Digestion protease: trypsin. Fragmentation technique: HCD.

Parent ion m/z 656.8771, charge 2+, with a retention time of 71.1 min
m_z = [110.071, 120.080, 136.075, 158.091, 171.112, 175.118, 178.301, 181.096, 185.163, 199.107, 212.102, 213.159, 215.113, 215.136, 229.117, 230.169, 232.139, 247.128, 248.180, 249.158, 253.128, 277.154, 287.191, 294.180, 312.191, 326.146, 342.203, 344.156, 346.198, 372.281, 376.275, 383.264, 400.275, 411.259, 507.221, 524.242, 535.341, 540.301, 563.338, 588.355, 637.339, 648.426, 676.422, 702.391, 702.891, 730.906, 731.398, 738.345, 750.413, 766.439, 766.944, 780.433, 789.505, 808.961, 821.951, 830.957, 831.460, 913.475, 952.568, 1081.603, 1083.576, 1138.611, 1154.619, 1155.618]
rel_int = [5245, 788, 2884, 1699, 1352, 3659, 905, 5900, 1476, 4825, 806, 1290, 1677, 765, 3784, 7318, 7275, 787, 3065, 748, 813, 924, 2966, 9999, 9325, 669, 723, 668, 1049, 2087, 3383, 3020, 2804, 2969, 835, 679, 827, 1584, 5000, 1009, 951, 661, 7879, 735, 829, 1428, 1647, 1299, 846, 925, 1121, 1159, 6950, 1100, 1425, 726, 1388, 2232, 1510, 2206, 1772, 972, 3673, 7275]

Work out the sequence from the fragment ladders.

The precursor at m/z 656.8771, charge 2+, has a neutral mass of 1311.740 Da.

y ladder as read from the C-terminus, with water plus a proton (19.018) as the base:
y1 175.118: +156.100 = R
y2 232.139: +57.021 = G
y4 524.242: +292.103 = a mass that would fit E + Y
y6 750.413: +226.171 = a mass that would fit L/I + L/I
y7 913.475: +163.062 = Y
From the end of the y ladder to the whole peptide (MH+): 399.27 = a mass that would fit A + V, or G + L/I, after taking off the terminal +229.16

The b ions, taken from the N-terminus, build up from a proton (1.007):
b1 287.191: +286.184 = G with the terminal +229.16
b2 400.275: +113.084 = L/I
b3 563.338: +163.063 = Y
b4 676.422: +113.084 = L/I
b5 789.505: +113.083 = L/I
b6 952.568: +163.063 = Y
b7 1081.603: +129.035 = E
What is left from the last b ion to MH+ less water: 213.13 = a mass that would fit G + R

Match: [TMT6plex]-GIYLLYEGR, calculated mass 1311.739 Da. The masses do not tell L from I, so that choice is not read from the ladders.

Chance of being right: 99%
Ions assigned: 175.118 = y1 | 232.139 = y2 | 524.242 = y4 | 750.413 = y6 | 913.475 = y7 | 287.191 = b1 | 400.275 = b2 | 563.338 = b3 | 676.422 = b4 | 789.505 = b5 | 952.568 = b6 | 1081.603 = b7 | 158.091 = y1-NH3 | 215.113 = y2-NH3 | 344.156 = y3-NH3 | 507.221 = y4-NH3 | 372.281 = a2 | 535.341 = a3 | 648.426 = a4 | 136.075 = Imm-Y | 230.169 = intact tag